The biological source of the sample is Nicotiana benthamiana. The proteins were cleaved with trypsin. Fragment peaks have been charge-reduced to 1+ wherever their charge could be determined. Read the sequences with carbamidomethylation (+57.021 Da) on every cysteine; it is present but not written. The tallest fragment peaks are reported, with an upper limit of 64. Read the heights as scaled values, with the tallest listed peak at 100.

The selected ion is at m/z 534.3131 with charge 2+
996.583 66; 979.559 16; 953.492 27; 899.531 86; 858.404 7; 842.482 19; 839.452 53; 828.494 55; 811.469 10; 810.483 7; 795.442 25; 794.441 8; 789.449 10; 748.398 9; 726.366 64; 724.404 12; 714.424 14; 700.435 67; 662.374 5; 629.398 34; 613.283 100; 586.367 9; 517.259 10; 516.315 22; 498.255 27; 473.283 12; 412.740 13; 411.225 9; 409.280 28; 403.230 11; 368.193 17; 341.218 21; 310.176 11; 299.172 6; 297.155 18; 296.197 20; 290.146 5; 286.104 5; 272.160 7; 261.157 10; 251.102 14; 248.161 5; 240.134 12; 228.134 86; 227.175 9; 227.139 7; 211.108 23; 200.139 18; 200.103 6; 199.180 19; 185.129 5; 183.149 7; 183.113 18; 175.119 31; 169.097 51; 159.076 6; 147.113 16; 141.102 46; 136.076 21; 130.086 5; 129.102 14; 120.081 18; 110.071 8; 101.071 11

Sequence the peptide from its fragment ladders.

With m/z 534.3131 and charge 2+, the precursor has a neutral mass of 1066.612 Da.

y series, C-terminal end first, starting from the mass of water plus a proton (19.018):
y1 175.119: +156.101 = R
y2 290.146: +115.027 = D
y3 403.230: +113.084 = L/I
y4 516.315: +113.085 = L/I
y5 629.398: +113.083 = L/I
y6 700.435: +71.037 = A
y7 828.494: +128.059 = Q
y8 899.531: +71.037 = A
y9 996.583: +97.052 = P
Beyond the last y ion, up to the whole peptide (MH+): 71.04 = A

b series from the N-terminal end, starting value H+ (1.007):
b2 169.097: +168.090 = a gap that may be A + P (this step gives no order)
b3 240.134: +71.037 = A
b4 368.193: +128.059 = Q

matched_peptide = APAQALLIDR; calculated_mass = 1066.613 Da. The steps do not tell L from I, so the letters chosen there are not shown by the ladders.

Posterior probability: 0.99
What each peak is:
101.071: imm. Q
141.102: a2
169.097: b2
175.119: y1
240.134: b3
290.146: y2
297.155: PAQ internal
368.193: b4
403.230: y3
516.315: y4
629.398: y5
700.435: y6
810.483: y7-H2O
811.469: y7-NH3
828.494: y7
899.531: y8
979.559: y9-NH3
996.583: y9